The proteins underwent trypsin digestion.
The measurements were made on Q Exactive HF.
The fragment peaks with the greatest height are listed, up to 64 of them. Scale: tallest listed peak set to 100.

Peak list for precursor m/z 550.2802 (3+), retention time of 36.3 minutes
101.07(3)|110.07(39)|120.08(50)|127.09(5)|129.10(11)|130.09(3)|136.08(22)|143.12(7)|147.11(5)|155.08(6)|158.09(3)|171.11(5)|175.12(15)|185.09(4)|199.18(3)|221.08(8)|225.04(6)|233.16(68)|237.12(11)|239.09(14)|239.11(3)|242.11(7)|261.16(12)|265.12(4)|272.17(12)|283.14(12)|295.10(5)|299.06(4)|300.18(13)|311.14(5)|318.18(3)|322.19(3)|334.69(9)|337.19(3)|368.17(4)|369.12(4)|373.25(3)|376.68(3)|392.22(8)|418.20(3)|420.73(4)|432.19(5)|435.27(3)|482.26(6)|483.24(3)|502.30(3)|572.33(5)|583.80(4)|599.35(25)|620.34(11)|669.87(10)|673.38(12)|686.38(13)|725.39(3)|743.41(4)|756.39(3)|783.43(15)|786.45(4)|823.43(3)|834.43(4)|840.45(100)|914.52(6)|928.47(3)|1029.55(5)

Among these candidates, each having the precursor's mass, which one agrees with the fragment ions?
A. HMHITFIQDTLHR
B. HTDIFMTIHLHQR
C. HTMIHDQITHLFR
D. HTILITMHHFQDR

Best fit: C

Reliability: 0.90
Matched peaks:
101.07	Q immonium
110.07	H immonium
120.08	F immonium
158.09	y1-NH3
175.12	y1
239.11	b2
322.19	y2
337.19	y5++
368.17	b6++
432.19	b7++
435.27	y3
483.24	b4
572.33	y4
583.80	y9++
673.38	y5
756.39	y12++
786.45	y6
914.52	y7
1029.55	y8
Likely co-fragmented peptide: FIGPSPEVVR (2+), giving b2 261.16, b3 318.18, y3 373.25, y4 502.30, y5 599.35, y6 686.38, y7 783.43, y8 840.45